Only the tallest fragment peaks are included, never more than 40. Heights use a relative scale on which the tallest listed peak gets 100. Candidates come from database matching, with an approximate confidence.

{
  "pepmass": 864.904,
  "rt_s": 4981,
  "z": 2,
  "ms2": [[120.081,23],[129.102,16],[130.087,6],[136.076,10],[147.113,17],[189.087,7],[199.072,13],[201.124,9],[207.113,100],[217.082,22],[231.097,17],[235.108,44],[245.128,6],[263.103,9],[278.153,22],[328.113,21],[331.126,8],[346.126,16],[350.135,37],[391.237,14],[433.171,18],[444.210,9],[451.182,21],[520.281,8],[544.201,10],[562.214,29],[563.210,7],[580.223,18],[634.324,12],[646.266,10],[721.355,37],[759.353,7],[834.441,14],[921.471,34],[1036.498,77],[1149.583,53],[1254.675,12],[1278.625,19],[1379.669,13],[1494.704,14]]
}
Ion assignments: 147.11 is y1, 278.15 is y2, 391.24 is y3, 520.28 is y4, 634.32 is y5, 721.36 is y6, 834.44 is y7, 921.47 is y8, 1036.50 is y9, 1149.58 is y10, 1278.63 is y11, 1379.67 is y12, 1494.70 is y13, 235.11 is b2, 350.14 is b3, 451.18 is b4, 580.22 is b5, 129.10 is y1-H2O, 130.09 is y1-NH3, 433.17 is b4-H2O, 562.21 is b5-H2O, 207.11 is a2, 189.09 is int(DT-CO), 199.07 is int(DT-H2O), 201.12 is int(SL), 217.08 is int(DT), 231.10 is int(TE), 263.10 is int(FD), 328.11 is int(DTE-H2O), 331.13 is int(SNE), 346.13 is int(DTE), 444.21 is int(LSNE), 120.08 is imm. F
Rank 1: SFDTEIDSLSNEIMK
Match confidence: 0.99
Measured neutral mass: 1727.793 Da

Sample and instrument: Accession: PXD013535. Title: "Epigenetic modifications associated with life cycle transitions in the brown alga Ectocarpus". The biological material was derived from Ectocarpus siliculosus. Experimental condition: strain: Ec32; material: histones from isolated nuclei; extract: acid-extracted histones, SDS-PAGE gel band, protease digest. For digestion, trypsin was used. The instrument in this experiment was Q Exactive HF-X; ions were fragmented by HCD.